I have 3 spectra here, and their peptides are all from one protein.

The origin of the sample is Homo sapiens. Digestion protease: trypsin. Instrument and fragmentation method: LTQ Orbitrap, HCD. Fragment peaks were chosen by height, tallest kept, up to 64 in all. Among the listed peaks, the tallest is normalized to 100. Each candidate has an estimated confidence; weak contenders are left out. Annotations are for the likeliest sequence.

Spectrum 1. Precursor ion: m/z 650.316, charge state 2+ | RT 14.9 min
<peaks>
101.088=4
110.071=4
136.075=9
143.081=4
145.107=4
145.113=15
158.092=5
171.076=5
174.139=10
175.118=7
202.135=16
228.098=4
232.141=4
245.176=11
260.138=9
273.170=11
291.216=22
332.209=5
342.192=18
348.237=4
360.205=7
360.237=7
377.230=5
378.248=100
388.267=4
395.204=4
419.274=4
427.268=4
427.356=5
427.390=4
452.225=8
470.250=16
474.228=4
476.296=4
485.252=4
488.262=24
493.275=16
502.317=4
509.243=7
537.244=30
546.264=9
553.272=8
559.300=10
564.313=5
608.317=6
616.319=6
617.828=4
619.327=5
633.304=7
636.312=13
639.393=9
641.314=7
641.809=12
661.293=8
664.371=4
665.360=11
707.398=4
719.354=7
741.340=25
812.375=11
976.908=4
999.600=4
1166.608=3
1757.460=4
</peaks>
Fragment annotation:
m/z 136.075: immonium Y
m/z 158.092: y1-17
m/z 174.139: a1
m/z 175.118: y1
m/z 232.141: y2
m/z 245.176: a2
m/z 273.170: b2
m/z 332.209: a3
m/z 342.192: b3-18
m/z 360.205: b3
m/z 395.204: y3
m/z 452.225: y4
m/z 470.250: b4-18
m/z 488.262: b4
m/z 553.272: y5
m/z 559.300: b5
m/z 616.319: b6
m/z 641.314: p-18^2
m/z 641.809: p-17^2
m/z 741.340: y7
m/z 812.375: y8
Assignment: (+144.10)-GASQAGMTGYGR, 99%

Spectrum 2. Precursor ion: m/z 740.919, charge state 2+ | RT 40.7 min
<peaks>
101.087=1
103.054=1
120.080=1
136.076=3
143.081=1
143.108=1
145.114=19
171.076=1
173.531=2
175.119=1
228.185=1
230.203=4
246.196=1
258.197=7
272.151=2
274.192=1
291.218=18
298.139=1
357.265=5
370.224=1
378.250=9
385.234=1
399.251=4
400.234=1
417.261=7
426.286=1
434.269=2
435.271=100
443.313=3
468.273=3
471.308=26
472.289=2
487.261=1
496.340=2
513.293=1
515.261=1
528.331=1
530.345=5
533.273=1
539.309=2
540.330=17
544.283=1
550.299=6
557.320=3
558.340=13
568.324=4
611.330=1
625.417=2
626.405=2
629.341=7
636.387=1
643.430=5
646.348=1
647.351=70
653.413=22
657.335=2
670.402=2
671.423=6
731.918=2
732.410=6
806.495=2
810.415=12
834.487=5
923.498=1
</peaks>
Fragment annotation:
m/z 136.076: immonium Y
m/z 230.203: a1
m/z 258.197: b1
m/z 274.192: y1-17
m/z 291.218: y1
m/z 357.265: b2
m/z 378.250: y2
m/z 417.261: y3-18
m/z 435.271: y3
m/z 443.313: a3
m/z 471.308: b3
m/z 530.345: a4
m/z 533.273: y4-17
m/z 540.330: b4-18
m/z 550.299: y4
m/z 558.340: b4
m/z 629.341: y5-18
m/z 643.430: a5
m/z 647.351: y5
m/z 653.413: b5-18
m/z 671.423: b5
m/z 731.918: p-18^2
m/z 732.410: p-17^2
m/z 806.495: a6
m/z 810.415: y6
m/z 834.487: b6
m/z 923.498: y7
Assignment: (+144.10)-LVNSLYPDGSK(+144.10), 99%

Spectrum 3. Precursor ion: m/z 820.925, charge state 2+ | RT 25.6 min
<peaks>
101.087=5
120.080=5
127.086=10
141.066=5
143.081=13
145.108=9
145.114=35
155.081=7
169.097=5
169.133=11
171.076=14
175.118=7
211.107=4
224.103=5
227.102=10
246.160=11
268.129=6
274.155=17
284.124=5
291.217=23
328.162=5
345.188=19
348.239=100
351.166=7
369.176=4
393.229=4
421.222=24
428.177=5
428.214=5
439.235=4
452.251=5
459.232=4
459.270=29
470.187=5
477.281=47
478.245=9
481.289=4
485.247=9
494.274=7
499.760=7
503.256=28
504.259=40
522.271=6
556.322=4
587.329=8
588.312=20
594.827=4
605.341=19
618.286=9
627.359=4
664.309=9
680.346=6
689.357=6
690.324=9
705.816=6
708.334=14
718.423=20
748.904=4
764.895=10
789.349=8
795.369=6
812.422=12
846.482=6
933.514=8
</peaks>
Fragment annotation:
m/z 120.080: immonium F
m/z 246.160: a1
m/z 274.155: b1
m/z 291.217: y1
m/z 348.239: y2
m/z 393.229: a2
m/z 421.222: b2
m/z 428.214: LQEG internal
m/z 459.270: y3-18
m/z 477.281: y3
m/z 494.274: a3
m/z 504.259: b3-18
m/z 522.271: b3
m/z 587.329: y4-18
m/z 588.312: y4-17
m/z 605.341: y4
m/z 690.324: b4-18
m/z 708.334: b4
m/z 718.423: y5
m/z 795.369: b5
m/z 812.422: p-17^2
m/z 846.482: y6
m/z 933.514: y7
Assignment: (+144.10)-EFTE(+57.02)SQLQEGK(+144.10), 90%

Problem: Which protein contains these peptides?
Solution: Transgelin (TAGLN, Q01995).

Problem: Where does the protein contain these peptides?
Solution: LVNSLYPDGSK (65-75), EFTESQLQEGK (162-172), GASQAGMTGYGR (184-195).

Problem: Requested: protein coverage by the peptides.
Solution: That is 34 of 201 residues, so 17%.